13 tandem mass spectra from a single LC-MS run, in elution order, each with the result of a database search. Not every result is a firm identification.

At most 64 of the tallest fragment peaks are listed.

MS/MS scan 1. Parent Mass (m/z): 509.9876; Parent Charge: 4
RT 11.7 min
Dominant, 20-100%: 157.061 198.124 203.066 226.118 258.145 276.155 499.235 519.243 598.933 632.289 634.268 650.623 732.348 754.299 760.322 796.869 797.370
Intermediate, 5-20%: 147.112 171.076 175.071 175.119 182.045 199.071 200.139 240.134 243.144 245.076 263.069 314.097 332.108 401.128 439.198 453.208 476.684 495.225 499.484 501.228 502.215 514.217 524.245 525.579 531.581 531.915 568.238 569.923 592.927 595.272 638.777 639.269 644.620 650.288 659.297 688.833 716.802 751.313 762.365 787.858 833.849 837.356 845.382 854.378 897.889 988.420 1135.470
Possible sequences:
1) [Carbamyl]-AKSDESIKEEDKDQDEK: 0.99
Mods: carbamylation on the N-terminus
Annotated peaks: 598.93 y15^3; 258.15 y2-H2O; 276.16 y2; 732.35 y12^2; 226.12 b2-NH3; 797.37 y13^2 iso1; 203.07 SD internal; 634.27 y5; 632.29 y10^2; 796.87 y13^2; 519.24 y4; 147.11 y1; 175.07 SD-CO internal; 897.89 y15^2; 854.38 y14^2; 688.83 y11^2; 439.20 y7^2; 531.92 y13^3 iso1; 762.37 y6; 332.11 SDE internal; 569.92 y14^3; 1135.47 y9; 243.14 b2; 531.58 y13^3; 314.10 SDE-H2O internal; 502.22 y4-NH3; 501.23 y4-H2O; 568.24 y9^2; 787.86 y13-H2O^2; 245.08 DE internal; 988.42 y8-H2O; 845.38 y14-H2O^2

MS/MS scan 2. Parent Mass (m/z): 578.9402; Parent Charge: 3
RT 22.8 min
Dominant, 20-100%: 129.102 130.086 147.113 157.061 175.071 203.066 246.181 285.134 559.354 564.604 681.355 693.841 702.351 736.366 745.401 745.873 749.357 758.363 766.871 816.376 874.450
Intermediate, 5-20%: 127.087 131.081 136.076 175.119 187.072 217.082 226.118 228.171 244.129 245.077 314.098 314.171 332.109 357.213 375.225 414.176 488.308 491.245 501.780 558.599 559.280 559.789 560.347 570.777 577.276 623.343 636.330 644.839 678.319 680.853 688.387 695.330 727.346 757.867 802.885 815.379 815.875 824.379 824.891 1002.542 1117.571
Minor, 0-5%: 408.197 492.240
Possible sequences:
1) SDEDK[Carbamyl]DKEGEALEVK: 0.80
2) [Carbamyl]-SDEDKDKEGEALEVK: 0.15
Positional isomers that this scan does not fully resolve.
Annotated peaks (best match): 203.07 b2; 246.18 y2; 175.07 a2; 745.40 y7; 129.10 y1-H2O; 758.36 y13-NH3^2; 147.11 y1; 874.45 y8; 130.09 y1-NH3; 766.87 y13^2; 702.35 y12^2; 693.84 y12-NH3^2; 816.38 y14-NH3^2 iso1; 636.33 y11-NH3^2; 375.23 y3; 488.31 y4; 245.08 DE internal; 357.21 y3-H2O; 501.78 y9^2; 332.11 b3; 244.13 DK internal; 815.88 y14-NH3^2; 217.08 DE-CO internal; 757.87 y13-H2O^2; 314.10 b3-H2O; 187.07 EG internal; 644.84 y11^2; 559.28 y10^2; 228.17 y2-H2O; 815.38 y14-H2O^2; 688.39 y6; 824.38 y14^2; 314.17 EAL internal; 1117.57 y10; 1002.54 y9

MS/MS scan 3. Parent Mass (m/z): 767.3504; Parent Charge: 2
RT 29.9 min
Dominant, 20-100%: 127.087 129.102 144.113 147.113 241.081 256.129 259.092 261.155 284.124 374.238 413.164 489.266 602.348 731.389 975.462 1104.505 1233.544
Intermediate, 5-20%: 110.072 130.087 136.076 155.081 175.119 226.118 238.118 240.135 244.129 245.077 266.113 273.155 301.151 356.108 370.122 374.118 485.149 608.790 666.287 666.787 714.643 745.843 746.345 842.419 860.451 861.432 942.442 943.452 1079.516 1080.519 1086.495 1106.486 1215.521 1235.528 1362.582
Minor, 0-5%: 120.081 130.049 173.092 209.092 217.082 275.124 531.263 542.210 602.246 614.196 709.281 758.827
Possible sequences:
1) [Carbamyl]-KEEEDEELDLNK: 0.98
Mods: carbamylation on the N-terminus
Annotated peaks: 284.12 b2-NH3; 1233.54 y10; 129.10 y1-H2O; 261.16 y2; 975.46 y8; 489.27 y4; 1104.51 y9; 374.24 y3; 602.35 y5; 413.16 b3-NH3; 144.11 a1; 147.11 y1; 259.09 EE internal; 731.39 y6; 241.08 EE-H2O internal; 301.15 b2; 245.08 ED internal; 356.11 EED-H2O internal; 244.13 y2-NH3; 374.12 EED internal; 273.16 a2; 130.09 y1-NH3; 1086.50 y9-H2O; 842.42 y7-H2O; 1362.58 y11; 542.21 b4-NH3; 217.08 ED-CO internal; 758.83 p-NH3^2

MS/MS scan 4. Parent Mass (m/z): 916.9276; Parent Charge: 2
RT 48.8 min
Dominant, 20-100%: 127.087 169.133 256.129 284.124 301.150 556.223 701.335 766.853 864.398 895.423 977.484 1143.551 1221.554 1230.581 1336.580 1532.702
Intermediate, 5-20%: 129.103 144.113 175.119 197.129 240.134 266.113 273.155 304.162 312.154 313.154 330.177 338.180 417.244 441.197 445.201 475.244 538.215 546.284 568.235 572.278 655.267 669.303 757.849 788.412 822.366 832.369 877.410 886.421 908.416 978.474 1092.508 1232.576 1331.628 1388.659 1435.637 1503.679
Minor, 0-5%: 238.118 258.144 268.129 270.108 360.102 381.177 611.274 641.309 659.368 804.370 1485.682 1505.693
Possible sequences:
1) [Carbamyl]-KEPVDEDLYPEHYR: 0.99
Mods: carbamylation on the N-terminus
Annotated peaks: 701.34 y5; 766.85 y12^2; 1532.70 y12; 1336.58 y10; 864.40 y6; 284.12 b2-NH3; 977.48 y7; 169.13 PV-CO internal; 1221.55 y9; 556.22 PVDED internal; 301.15 b2; 312.15 PVD internal; 1092.51 y8; 475.24 y3; 175.12 y1; 669.30 PVDEDL internal; 144.11 a1; 338.18 y2; 197.13 PV internal; 908.42 p-NH3^2; 441.20 EPVD internal; 273.16 a2; 1435.64 y11; 822.37 y13-H2O^2; 757.85 y12-H2O^2; 360.10 DED internal; 381.18 b3-NH3; 611.27 y9^2

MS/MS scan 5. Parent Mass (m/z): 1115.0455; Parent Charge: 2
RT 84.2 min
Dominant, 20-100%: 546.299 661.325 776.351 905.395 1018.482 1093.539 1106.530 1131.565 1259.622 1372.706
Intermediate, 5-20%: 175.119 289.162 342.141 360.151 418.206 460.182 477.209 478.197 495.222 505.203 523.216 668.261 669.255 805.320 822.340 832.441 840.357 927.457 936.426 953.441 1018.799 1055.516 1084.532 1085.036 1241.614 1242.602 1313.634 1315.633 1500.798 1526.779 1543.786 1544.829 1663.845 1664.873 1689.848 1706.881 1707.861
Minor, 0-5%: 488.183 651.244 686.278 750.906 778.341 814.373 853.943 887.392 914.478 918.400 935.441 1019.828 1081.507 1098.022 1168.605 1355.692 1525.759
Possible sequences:
1) GTNSYYK[Carbamyl]LQLLEDDKENR: 0.99
Mods: carbamylation on K7
Annotated peaks: 1372.71 y11; 1018.48 y8; 1259.62 y10; 1131.57 y9; 546.30 y4; 905.40 y7; 661.33 y5; 1106.53 p-NH3^2; 776.35 y6; 289.16 y2; 1242.60 y10-NH3; 1526.78 y12-NH3; 505.20 b5-H2O; 418.21 y3; 668.26 b6-H2O; 1689.85 y13-NH3; 1241.61 y10-H2O; 1706.88 y13; 175.12 y1; 495.22 a5; 840.36 b7-NH3; 342.14 b4-H2O; 669.26 b6-NH3; 360.15 b4; 953.44 b8-NH3; 523.22 b5; 853.94 y13^2; 1355.69 y11-NH3; 887.39 y7-H2O; 686.28 b6

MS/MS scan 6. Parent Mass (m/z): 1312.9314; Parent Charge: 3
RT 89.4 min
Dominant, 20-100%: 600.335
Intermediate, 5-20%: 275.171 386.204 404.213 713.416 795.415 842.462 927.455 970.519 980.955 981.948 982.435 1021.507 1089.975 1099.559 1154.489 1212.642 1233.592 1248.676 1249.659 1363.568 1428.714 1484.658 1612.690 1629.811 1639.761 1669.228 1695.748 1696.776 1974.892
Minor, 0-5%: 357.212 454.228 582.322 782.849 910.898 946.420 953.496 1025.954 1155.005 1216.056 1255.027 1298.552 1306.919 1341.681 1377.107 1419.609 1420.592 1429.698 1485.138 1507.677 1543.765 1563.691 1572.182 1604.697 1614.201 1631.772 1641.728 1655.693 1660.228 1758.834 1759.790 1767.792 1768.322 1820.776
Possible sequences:
1) LKN[Deamidated]GFPHPEPDC[Carbamidomethyl]NPSEAASEESNSEIEQEIPVEQK: 0.99
Mods: deamidation on N3 and carbamidomethylation on C12
Annotated peaks: 600.34 y5; 1669.23 b30^2; 795.42 b7; 981.95 b18^2; 1099.56 y9; 713.42 y6; 386.20 y3-H2O; 1233.59 b11; 1629.81 y14; 1612.69 b29^2; 1154.49 b21^2; 404.21 y3; 842.46 y7; 1021.51 b9; 1212.64 y10; 1089.98 b20^2; 1974.89 y17; 970.52 y8; 1428.71 y12; 275.17 y2; 1341.68 y11; 946.42 b17^2; 1507.68 b13; 1820.78 b16; 1758.83 y15; 910.90 b16^2; 454.23 PVEQ internal; 357.21 b3; 1419.61 b26^2; 1604.70 b14; 953.50 y8-NH3; 1306.92 p-H2O^3; 582.32 y5-H2O; 1660.23 b30-H2O^2; 1255.03 b23^2; 1298.55 b24^2

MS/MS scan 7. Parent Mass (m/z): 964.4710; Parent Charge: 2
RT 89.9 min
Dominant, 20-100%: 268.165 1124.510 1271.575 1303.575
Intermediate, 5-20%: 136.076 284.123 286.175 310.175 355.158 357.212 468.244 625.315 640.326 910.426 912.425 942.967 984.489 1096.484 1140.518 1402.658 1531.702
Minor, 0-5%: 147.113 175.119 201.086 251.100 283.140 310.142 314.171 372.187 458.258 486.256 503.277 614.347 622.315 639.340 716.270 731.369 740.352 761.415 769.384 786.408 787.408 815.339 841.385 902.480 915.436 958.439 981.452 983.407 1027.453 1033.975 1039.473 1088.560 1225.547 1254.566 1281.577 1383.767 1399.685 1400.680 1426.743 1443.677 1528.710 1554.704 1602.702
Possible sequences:
1) ATLAEK[Carbamyl]FPDATDSEVYK: 0.99
Mods: carbamylation on K6
Annotated peaks: 1124.51 y10; 1271.58 y11; 268.17 b3-H2O; 625.32 y5; 310.18 y2; 357.21 b4; 468.24 b5-H2O; 912.43 y8; 136.08 imm(Y); 640.33 b6-NH3; 286.18 b3; 284.12 PDA internal; 841.39 y7; 1027.45 y9; 372.19 AEK[Carbamyl] internal; 486.26 b5; 1554.70 y13-NH3; 147.11 y1; 314.17 LAE internal; 786.41 b7-H2O; 201.09 AE internal; 740.35 y6; 639.34 b6-H2O; 458.26 a5

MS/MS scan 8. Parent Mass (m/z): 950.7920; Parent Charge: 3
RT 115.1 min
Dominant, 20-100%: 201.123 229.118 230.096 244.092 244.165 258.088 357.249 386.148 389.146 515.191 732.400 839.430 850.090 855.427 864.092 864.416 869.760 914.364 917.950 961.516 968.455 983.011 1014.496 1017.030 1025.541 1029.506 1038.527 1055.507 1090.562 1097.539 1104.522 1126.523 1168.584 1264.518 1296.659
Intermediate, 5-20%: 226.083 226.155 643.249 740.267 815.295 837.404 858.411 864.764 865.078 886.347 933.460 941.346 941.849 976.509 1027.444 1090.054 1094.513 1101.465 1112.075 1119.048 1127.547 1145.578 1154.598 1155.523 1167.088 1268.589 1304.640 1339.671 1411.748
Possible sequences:
1) [Carbamyl]-ENPC[Carbamidomethyl]QEQGDVIQIKLSEHTEDLPK: 0.90
Mods: carbamylation on the N-terminus and carbamidomethylation on C4
Annotated peaks: 855.43 y22^3; 244.17 y2; 1168.58 y10; 357.25 y3; 1055.51 y9; 386.15 PC[Carbamidomethyl]Q internal; 839.43 y7; 515.19 PC[Carbamidomethyl]QE internal; 1017.03 y18-NH3^2; 1296.66 y11; 1025.54 y18^2; 961.52 y17^2; 968.46 y8; 643.25 PC[Carbamidomethyl]QEQ internal; 1339.67 y23^2; 1145.58 y20-NH3^2; 1090.05 y19^2; 226.16 y2-H2O

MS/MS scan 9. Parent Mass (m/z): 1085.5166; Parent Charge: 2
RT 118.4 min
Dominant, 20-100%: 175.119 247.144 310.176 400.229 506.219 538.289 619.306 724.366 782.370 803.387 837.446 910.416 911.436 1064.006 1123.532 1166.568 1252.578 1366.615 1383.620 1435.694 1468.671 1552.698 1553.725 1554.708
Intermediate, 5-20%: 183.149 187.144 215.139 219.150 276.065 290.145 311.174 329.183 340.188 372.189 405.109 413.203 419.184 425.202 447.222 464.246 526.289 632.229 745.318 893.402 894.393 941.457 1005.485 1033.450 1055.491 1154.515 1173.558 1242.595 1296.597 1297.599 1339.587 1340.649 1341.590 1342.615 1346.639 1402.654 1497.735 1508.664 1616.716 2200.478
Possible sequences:
1) VFAEK[Carbamyl]WNENVQYLSEDR: 0.70
2) [Carbamyl]-VFAEKWNENVQYLSEDR: 0.30
Positional isomers that this scan does not fully resolve.
Annotated peaks (best match): 1552.70 y12; 1366.62 y11; 506.22 y4; 619.31 y5; 782.37 y6; 910.42 y7; 1123.53 y9; 1252.58 y10; 175.12 y1; 247.14 b2; 219.15 a2; 893.40 y7-NH3; 290.15 y2; 1242.60 b10-H2O; 419.18 y3; 447.22 b4; 372.19 AEK[Carbamyl] internal

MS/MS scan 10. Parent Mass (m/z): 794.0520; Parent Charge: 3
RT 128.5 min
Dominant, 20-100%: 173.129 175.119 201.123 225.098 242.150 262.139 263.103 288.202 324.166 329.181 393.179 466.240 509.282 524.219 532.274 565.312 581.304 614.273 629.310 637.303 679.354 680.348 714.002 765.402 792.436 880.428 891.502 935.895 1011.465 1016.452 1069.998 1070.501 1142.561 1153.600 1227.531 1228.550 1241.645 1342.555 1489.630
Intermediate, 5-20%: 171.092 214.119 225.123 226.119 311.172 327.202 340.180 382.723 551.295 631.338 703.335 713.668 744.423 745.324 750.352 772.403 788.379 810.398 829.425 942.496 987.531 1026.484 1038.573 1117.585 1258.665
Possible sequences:
1) LQSHVNIVFDSEMDKLMMDK: 0.99
Mods: none
Annotated peaks: 792.44 b7; 679.35 b6; 891.50 b8; 1489.63 y12; 1070.50 y18^2 iso1; 242.15 b2; 262.14 y2; 1011.47 y8; 524.22 y4; 1342.56 y11; 880.43 y7; 225.10 SH internal; 765.40 y6; 1227.53 y10; 614.27 y10^2; 393.18 y3; 1070.00 y18^2; 565.31 b5; 637.30 y5; 714.00 y18^3 iso1; 324.17 SHV internal; 263.10 FD internal; 1153.60 b10; 466.24 b4; 329.18 b3; 745.32 y12^2; 327.20 VNI internal; 225.12 b2-NH3; 311.17 b3-H2O; 1026.48 y17^2; 214.12 VN internal; 713.67 y18^3; 1038.57 b9; 788.38 p-NH3^3; 340.18 b6^2

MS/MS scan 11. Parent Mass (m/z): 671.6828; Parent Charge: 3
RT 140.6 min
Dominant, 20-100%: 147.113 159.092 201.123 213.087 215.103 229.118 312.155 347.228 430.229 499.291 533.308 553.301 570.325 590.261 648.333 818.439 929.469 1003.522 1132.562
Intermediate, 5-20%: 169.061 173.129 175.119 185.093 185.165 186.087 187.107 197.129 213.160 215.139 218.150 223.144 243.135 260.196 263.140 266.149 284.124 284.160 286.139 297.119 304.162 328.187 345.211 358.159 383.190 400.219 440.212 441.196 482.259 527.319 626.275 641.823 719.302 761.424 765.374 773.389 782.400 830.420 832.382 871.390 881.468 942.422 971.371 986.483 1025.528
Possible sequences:
1) [Carbamyl]-VDIKAPDVEGQGLDWSLK: 0.85
2) VDIK[Carbamyl]APDVEGQGLDWSLK: 0.10
Positional isomers that this scan does not fully resolve.
Mods: carbamylation on the N-terminus
Annotated peaks (best match): 818.44 y7; 213.09 PD internal; 1003.52 y9; 533.31 y4; 648.33 y5; 570.33 b5; 229.12 DI internal; 347.23 y3; 312.16 PDV internal; 1132.56 y10; 553.30 b5-NH3; 147.11 y1; 159.09 imm(W); 499.29 b4; 215.10 DV internal; 929.47 y8-NH3; 201.12 SL internal; 761.42 y6; 441.20 PDVE internal; 186.09 GQ internal; 284.12 APD internal; 782.40 b7; 187.11 DV-CO internal; 286.14 VEG internal; 185.09 PD-CO internal; 482.26 b4-NH3; 383.19 b7-NH3^2; 260.20 y2; 986.48 y9-NH3; 173.13 SL-CO internal; 881.47 b8; 765.37 b7-NH3; 626.28 PDVEGQ internal

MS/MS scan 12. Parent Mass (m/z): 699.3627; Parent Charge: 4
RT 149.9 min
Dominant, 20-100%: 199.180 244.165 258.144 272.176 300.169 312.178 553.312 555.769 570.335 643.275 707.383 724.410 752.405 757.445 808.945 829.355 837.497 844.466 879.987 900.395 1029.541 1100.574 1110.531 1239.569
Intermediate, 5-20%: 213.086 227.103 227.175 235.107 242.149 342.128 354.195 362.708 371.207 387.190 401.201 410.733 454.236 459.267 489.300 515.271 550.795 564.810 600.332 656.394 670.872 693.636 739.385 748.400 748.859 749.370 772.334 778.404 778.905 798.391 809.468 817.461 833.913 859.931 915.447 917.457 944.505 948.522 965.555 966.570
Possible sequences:
1) [Carbamyl]-REPAVKLQYAVSGLEPLAWSEDHR: 0.85
2) REPAVK[Carbamyl]LQYAVSGLEPLAWSEDHR: 0.15
Positional isomers that this scan does not fully resolve.
Mods: carbamylation on the N-terminus
Annotated peaks (best match): 1110.53 y9; 312.18 y2; 707.38 b6-NH3; 829.36 y6; 724.41 b6; 900.40 y7; 555.77 y9^2; 643.28 y5; 258.14 AVS internal; 837.50 b7; 1239.57 y10; 965.56 b8; 748.86 y13^2; 242.15 LQ internal; 362.71 b6^2; 354.20 b6-NH3^2; 387.19 SGLE internal; 948.52 b8-NH3; 235.11 YA internal; 915.45 y16^2; 798.39 y14^2; 564.81 b9^2; 227.10 EP internal; 371.21 LAW internal; 410.73 b7-NH3^2; 833.91 y15^2; 600.33 b10^2

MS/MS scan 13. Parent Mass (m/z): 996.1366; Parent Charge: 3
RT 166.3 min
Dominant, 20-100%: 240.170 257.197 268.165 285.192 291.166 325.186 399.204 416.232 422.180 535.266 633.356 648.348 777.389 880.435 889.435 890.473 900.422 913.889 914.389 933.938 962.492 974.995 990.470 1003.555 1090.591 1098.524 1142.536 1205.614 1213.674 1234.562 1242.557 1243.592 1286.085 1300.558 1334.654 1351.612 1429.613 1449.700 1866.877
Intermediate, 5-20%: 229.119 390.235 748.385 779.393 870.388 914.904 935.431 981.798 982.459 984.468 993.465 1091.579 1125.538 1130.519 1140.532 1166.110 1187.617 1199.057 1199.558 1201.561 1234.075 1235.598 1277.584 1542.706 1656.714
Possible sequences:
1) [Carbamyl]-KLMSSNSTDLPLNIEC[Carbamidomethyl]FMNDKDVSGK: 0.99
Mods: carbamylation on the N-terminus and carbamidomethylation on C16
Annotated peaks: 933.94 y16^2; 1866.88 y16; 268.17 b2-NH3; 285.19 b2; 1429.61 y12; 257.20 a2; 1351.61 y24^2; 291.17 y3; 399.20 b3-NH3; 325.19 PLN internal; 416.23 b3; 990.47 y17^2; 1286.09 y23^2; 1242.56 y22^2; 633.36 y6; 1300.56 y11; 1098.52 y19^2; 1542.71 y13; 390.24 y4; 1199.56 b11-H2O; 1656.71 y14; 993.47 y9; 229.12 DL internal; 1199.06 y21^2; 779.39 b14^2; 1140.53 y10; 748.39 y7; 1277.58 y23-NH3^2; 1234.08 y22-NH3^2

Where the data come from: The sample material stems from Homo sapiens. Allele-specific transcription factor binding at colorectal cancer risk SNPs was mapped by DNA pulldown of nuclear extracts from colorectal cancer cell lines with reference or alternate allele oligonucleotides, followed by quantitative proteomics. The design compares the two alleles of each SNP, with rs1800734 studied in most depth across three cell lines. The protease here was trypsin. The fragments were produced by HCD.